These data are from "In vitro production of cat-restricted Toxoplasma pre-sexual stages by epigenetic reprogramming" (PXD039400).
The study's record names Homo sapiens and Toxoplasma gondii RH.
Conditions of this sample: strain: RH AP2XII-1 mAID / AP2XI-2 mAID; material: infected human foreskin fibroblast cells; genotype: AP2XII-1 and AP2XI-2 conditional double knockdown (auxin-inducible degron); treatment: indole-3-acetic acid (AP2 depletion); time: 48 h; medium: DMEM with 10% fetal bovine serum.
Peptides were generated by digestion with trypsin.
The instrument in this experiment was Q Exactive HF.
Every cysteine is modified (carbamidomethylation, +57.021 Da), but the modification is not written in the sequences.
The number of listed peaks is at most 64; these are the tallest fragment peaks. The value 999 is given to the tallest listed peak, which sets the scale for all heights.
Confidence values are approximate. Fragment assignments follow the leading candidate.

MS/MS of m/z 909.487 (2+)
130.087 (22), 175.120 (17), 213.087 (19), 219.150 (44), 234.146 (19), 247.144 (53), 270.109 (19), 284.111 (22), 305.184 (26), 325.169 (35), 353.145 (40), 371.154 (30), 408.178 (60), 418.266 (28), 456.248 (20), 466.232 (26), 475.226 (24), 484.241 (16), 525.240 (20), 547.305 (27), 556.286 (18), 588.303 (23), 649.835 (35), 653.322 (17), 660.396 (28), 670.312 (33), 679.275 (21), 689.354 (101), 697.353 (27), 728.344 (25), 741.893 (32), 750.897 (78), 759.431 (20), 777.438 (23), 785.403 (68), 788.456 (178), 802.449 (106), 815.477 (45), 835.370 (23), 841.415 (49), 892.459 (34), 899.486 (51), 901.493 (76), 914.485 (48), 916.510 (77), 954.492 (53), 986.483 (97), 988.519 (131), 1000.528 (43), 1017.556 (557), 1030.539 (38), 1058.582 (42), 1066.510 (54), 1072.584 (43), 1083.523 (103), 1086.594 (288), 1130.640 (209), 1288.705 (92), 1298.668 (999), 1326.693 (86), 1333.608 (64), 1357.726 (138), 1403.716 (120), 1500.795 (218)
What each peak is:
y2	234.146
y3	305.184
y4	418.266
y5	547.305
y6	660.396
y8	788.456
y9	916.510
y10	1017.556
y11	1130.640
y13	1288.705
y14	1403.716
y15	1500.795
y15++	750.897
b2	247.144
b10	1030.539
y1-NH3	130.087
y9-NH3	899.486
y10-NH3	1000.528
y15-H2O++	741.893
b7-H2O	670.312
a2	219.150
internal-PDG	270.109
internal-PDGT	371.154
internal-PDGTI	484.241
Likeliest peptide: VFAPDGTITQGALEIASK
Conf.: high, 99%
PTMs: none
Molecular formula: C81H132N20O27
Calculated monoisotopic mass: 1816.9571 Da
Explained intensity: 39%
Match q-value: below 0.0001
Taxon: Toxoplasma gondii